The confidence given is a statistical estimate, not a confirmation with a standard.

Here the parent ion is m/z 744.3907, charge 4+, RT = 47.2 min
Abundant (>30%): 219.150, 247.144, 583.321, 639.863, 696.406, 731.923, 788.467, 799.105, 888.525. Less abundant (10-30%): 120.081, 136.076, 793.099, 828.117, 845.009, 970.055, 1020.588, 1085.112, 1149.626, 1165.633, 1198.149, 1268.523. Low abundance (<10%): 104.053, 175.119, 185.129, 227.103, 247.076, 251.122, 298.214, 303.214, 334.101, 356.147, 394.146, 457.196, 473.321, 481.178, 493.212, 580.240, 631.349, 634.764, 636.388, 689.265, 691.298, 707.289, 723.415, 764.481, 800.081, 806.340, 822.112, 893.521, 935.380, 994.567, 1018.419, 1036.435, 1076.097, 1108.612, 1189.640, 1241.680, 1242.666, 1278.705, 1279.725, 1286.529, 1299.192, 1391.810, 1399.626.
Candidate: VFMDSPEETYSLLALIGNTEKYAVKR
Confidence: very high, 99%
Modified residues: none | Calculated mass: 2973.5158 Da | Precursor mass error: +6.0 ppm | Explained intensity: 94% | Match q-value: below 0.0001
Explained peaks: Imm-M (104.053), Imm-F (120.081), Imm-Y (136.076), y(1) (175.119), internal-LA (185.129), a(2) (219.150), internal-PE (227.103), internal-MD (247.076), b(2) (247.144), internal-LLA (298.214), y(2) (303.214), internal-PEE (356.147), internal-FMD (394.146), internal-PEET (457.196), y(4) (473.321), internal-FMDS (481.178), b(4) (493.212), b(5) (580.240), y(10)++ (583.321), y(11)-NH3++ (631.349), y(5) (636.388), y(11)++ (639.863), y(12)++ (696.406), internal-PEETYS (707.289), y(13)-NH3++ (723.415), y(13)++ (731.923), y(6) (764.481), y(14)++ (788.467), y(21)+++ (799.105), b(7) (806.340), y(22)+++ (828.117), y(15)++ (845.009), y(16)++ (888.525), y(7) (893.521), b(8) (935.380), y(17)++ (970.055), y(8) (994.567), b(9)-H2O (1018.419), y(18)++ (1020.588), b(9) (1036.435), y(19)-H2O++ (1076.097), y(19)++ (1085.112), y(9) (1108.612), y(20)++ (1149.626), y(10) (1165.633), y(21)-NH3++ (1189.640), y(21)++ (1198.149), y(22)++ (1241.680), b(11)-H2O (1268.523), y(11) (1278.705), b(11) (1286.529), y(23)++ (1299.192), y(12) (1391.810), b(12) (1399.626)

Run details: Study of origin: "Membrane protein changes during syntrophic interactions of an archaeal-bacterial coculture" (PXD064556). Species in the dataset: Nitratidesulfovibrio vulgaris str. Hildenborough and Methanococcus maripaludis S2. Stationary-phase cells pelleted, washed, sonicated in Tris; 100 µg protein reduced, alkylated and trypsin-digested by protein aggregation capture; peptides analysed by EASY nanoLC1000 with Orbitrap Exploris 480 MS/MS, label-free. Conditions of this sample: treatment: monoculture; material: whole cells; medium: CCMA medium, anaerobic, 37 °C; time: stationary phase. Digest: trypsin. MS instrument: Orbitrap Exploris 480 | fragmentation: HCD.